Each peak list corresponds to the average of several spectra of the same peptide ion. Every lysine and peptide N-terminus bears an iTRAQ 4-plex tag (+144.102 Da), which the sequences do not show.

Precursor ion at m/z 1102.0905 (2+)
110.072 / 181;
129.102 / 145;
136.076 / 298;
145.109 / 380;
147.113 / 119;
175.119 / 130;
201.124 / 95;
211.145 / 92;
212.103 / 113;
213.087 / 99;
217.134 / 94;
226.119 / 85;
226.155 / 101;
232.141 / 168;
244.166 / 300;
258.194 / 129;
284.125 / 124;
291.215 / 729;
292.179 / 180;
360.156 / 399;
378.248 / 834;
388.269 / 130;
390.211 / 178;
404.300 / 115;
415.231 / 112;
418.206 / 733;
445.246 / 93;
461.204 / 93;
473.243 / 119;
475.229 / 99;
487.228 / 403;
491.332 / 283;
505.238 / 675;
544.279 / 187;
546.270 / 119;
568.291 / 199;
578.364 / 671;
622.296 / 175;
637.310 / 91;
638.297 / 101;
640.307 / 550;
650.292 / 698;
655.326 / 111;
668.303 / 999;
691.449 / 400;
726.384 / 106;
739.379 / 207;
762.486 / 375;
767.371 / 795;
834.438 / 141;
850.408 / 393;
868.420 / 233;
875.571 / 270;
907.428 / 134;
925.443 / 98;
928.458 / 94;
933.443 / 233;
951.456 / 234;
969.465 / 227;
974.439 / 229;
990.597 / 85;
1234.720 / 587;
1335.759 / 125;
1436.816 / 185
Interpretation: SGESYVTTPFDIALSISK - near certain
PTMs: only the fixed ones
Calculated monoisotopic mass: 2202.1664 Da
Ion assignments: y1 (291.215), y2 (378.248), y3 (491.332), y4 (578.364), y5 (691.449), y6 (762.486), y7 (875.571), y8 (990.597), y10 (1234.720), y11 (1335.759), y12 (1436.816), b1 (232.141), b3 (418.206), b4 (505.238), b5 (668.303), b6 (767.371), b7 (868.420), b8 (969.465), b4-18 (487.228), b5-18 (650.292), b7-18 (850.408), b8-18 (951.456), a3 (390.211), a5 (640.307), a6 (739.379), int VT (201.124), int PFD (360.156), int TPFD (461.204), int PFDI (473.243), int PFDIA (544.279), imm(Y) (136.076), tag ion (145.109)

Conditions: Sample origin: Plasmodium falciparum. The method of fragmentation was HCD.